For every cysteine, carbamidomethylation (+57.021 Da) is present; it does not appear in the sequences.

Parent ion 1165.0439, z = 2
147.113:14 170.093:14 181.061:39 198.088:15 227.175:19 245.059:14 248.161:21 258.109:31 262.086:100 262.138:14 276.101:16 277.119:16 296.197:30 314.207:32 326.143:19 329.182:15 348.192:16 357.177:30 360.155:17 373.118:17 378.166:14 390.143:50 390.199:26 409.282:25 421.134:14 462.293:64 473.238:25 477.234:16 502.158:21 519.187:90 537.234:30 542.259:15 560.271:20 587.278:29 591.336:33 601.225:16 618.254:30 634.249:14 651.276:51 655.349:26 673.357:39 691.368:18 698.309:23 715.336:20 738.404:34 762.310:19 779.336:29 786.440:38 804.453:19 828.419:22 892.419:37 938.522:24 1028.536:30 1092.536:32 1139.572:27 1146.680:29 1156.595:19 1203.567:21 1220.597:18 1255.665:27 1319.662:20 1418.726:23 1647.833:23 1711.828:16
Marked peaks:
y1	147.113
b2-CH4SO	198.088
b2-NH3	245.059
b2	262.086
y2	262.138
internal-SLL-H2O	296.197
internal-SLL	314.207
b3-CH4SO	326.143
internal-VTQ	329.182
internal-QEV	357.177
b3-NH3	373.118
b3	390.143
y3	390.199
y4-CH4SO	473.238
b4-NH3	502.158
b4	519.187
y4	537.234
y5-CH4SO	587.278
b5-NH3	601.225
b5	618.254
y5-NH3	634.249
y5	651.276
y6-CH4SO	715.336
y6-NH3	762.310
y6	779.336
y7-CH4SO	828.419
y7	892.419
y9-CH4SO	1028.536
y9	1092.536
y10-CH4SO	1156.595
y10-NH3	1203.567
y10	1220.597
y11-CH4SO	1255.665
y11	1319.662
y12-CH4SO	1418.726
y14-CH4SO	1647.833
y14	1711.828
Best candidate: NM[+15.9949]QEVTQYVQSLLQNM[+15.9949]QDK [very high]
Chemical formula: C96H157N27O36S2
Error: +0.3 ppm
Share of listed intensity explained: 61%
Bond coverage: 14 of 18

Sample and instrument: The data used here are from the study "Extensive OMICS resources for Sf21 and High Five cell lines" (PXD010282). The study covers Spodoptera frugiperda and Trichoplusia ni. Recorded for this sample: strain: Sf21; material: cells; extract: tryptic peptides, high pH reversed-phase prefractionated; method: MaxQuant Andromeda peak list, HCD FTMS. Digest: trypsin. Peaks come from MaxQuant's processed lists, in which most multiply charged fragments are given as 1+.